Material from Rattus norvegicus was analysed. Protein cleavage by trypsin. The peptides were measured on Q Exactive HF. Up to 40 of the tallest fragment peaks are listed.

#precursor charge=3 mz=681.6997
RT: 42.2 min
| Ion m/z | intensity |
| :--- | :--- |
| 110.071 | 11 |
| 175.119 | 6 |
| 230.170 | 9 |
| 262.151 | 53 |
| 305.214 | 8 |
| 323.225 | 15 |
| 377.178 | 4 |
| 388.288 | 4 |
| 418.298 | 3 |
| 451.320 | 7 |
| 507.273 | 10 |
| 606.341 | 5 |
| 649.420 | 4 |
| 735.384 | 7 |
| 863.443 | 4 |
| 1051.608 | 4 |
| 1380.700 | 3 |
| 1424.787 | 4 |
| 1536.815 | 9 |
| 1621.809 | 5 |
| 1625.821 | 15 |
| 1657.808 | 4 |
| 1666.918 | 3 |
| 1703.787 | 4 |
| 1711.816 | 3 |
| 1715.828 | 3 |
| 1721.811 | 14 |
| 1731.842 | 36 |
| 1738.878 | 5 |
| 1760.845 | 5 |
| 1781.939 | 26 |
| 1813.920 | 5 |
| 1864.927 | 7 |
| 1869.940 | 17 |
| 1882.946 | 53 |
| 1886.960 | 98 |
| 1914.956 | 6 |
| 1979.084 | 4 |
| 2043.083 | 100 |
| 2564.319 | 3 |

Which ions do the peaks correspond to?
175.119: y1 +R; 262.151: y2 +S; 377.178: y3 +N(deam); 1051.608: y6 +K(tmtpro)IE; 1536.815: y10; 507.273: b2 +(tmtpro)-SD; 606.341: b3 +V; 735.384: b4 +E; 863.443: b5 +Q; 1424.787: b7 +EK(tmtpro); 1666.918: b9 +IE; 1781.939: b10 +N(deam); 2043.083: prec; 305.214: whole tag

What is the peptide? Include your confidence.
(tmtpro)-SDVEQEK(tmtpro)IEN(deam)SR
Confidence: almost certain

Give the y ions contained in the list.
y1, y2, y3, y6 and y10.

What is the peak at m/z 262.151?
The ion observed at m/z 262.151 is y2. It represents the last 2 residues (SR), charge 1+.